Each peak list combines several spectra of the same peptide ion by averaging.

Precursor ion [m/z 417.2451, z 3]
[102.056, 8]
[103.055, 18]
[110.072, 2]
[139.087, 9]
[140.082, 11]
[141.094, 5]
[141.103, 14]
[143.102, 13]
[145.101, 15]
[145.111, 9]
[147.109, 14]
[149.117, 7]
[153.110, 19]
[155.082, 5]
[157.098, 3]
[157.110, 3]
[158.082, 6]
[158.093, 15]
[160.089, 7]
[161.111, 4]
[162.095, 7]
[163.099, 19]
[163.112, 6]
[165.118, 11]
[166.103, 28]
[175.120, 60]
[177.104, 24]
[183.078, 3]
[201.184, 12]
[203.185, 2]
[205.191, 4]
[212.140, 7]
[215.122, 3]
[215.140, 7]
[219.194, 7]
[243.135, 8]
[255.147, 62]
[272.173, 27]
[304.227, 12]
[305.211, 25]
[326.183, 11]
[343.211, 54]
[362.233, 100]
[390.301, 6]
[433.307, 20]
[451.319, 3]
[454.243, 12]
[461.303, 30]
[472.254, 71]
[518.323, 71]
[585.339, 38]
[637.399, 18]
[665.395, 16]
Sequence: [+304.2054]-GVGFLEAPR
Confidence: 99%
Organism: Escherichia coli
Stretches of unproven order: none
Assignments:
102.056 → E immonium
157.098 → internal VG
157.110 → y1-H2O
158.093 → y1-NH3
175.120 → y1
215.140 → internal LE-CO
243.135 → internal LE
255.147 → y2-NH3
272.173 → y2
305.211 → whole tag
326.183 → y3-NH3
343.211 → y3
362.233 → b1
433.307 → a2
454.243 → y4-H2O
461.303 → b2
472.254 → y4
518.323 → b3
585.339 → y5
637.399 → a4
665.395 → b4

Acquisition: Species sampled: Escherichia coli. MS2 fragmentation method: HCD.